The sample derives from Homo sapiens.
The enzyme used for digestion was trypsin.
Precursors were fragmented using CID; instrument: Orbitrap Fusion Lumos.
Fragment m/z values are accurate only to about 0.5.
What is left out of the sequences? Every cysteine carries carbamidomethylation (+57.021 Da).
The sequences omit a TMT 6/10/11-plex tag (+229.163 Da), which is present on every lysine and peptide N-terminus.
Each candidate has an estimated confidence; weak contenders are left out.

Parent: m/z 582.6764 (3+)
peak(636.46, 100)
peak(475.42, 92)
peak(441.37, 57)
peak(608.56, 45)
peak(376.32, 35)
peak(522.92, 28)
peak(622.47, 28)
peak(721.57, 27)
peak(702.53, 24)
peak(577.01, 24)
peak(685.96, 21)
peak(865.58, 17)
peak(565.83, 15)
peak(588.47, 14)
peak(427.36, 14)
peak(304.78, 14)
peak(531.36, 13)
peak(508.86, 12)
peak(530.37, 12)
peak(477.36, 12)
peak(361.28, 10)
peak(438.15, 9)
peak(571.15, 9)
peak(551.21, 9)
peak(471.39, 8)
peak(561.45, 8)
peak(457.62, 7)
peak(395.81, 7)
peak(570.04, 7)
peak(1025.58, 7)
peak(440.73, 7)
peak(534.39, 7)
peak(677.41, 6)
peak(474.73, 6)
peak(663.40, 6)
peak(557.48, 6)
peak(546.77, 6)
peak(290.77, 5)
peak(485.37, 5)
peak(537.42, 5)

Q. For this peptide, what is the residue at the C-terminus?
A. Lysine [K].

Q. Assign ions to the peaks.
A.
  376.32 y1 +K
  475.42 y2 +V
  588.47 y3 +I
  702.53 y4 +N
  865.58 y5 +Y
  1025.58 y6 +C
  570.04 y7++ +L
  471.39 b2 +QL
  608.56 b3 +H
  304.78 b3++
  721.57 b4 +L
  361.28 b4++
  441.37 b5++ +C
  522.92 b6++ +Y
  636.46 b8++ +NI
  685.96 b9++ +V
  577.01 p-H2O+++

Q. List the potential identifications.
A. QLHLCYNIVK [99%]

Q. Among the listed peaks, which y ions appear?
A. y1, y2, y3, y4, y5, y6 and y7.

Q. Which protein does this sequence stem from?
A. Peptide-N(4)-(N-acetyl-beta-glucosaminyl)asparagine amidase (NGLY1, Q96IV0), residues 492 to 501.